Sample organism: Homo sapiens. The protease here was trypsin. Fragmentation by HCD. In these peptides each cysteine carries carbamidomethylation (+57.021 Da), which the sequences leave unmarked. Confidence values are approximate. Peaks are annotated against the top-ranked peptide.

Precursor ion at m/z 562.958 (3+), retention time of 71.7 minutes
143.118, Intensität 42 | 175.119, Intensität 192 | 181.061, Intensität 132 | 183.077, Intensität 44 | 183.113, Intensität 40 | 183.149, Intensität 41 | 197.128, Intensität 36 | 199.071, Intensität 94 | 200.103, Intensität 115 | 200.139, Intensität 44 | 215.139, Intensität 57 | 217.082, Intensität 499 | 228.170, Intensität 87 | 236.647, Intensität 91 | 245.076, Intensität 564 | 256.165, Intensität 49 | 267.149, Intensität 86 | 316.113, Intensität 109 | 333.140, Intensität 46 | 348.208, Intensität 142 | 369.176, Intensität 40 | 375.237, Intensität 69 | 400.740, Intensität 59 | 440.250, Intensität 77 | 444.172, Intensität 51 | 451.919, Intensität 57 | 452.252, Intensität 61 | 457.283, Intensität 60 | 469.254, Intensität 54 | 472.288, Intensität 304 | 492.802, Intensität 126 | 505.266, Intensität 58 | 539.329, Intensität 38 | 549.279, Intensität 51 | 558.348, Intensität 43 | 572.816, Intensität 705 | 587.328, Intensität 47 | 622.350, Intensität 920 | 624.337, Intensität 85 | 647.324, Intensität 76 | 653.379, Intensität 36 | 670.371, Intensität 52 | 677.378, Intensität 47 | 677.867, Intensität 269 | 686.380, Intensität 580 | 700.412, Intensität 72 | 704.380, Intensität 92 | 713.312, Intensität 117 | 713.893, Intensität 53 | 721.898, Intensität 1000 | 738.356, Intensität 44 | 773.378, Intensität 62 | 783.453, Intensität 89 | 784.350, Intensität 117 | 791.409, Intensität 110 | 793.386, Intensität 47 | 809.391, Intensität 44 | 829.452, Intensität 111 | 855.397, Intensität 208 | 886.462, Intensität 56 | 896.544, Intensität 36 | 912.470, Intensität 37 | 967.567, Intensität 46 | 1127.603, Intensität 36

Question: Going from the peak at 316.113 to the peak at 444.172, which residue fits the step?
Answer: For a gap of 128.059, the match is glutamine (Q), with residue mass 128.059.

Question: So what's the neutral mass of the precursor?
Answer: 1685.852 Da, i.e. (m/z − 1.00728) × 3.

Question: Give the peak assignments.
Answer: 175.119 -> y1; 558.348 -> y4; 400.740 -> y6(2+); 457.283 -> y7(2+); 492.802 -> y8(2+); 572.816 -> y9(2+); 622.350 -> y10(2+); 686.380 -> y11(2+); 721.898 -> y12(2+); 245.076 -> b2; 316.113 -> b3; 444.172 -> b4; 783.453 -> y6-17; 967.567 -> y8-17; 1127.603 -> y9-17; 677.378 -> y11-18(2+); 677.867 -> y11-17(2+); 217.082 -> a2; 200.103 -> int AQ

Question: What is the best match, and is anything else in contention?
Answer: DEAQVCAIIERVQR (0.99)

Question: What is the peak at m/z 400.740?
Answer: The annotation at m/z 400.740 is y6(2+), which stands for the last 6 residues (IERVQR), charge 2+.

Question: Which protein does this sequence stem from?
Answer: Eukaryotic translation initiation factor 3 subunit C-like protein (EIF3CL, B5ME19), residues 476 to 489 (other genes whose proteins hold it: 1).

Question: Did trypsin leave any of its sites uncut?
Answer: 1 found, after R11.

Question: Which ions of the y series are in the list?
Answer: y1, y4, y6, y7, y8, y9, y10, y11 and y12.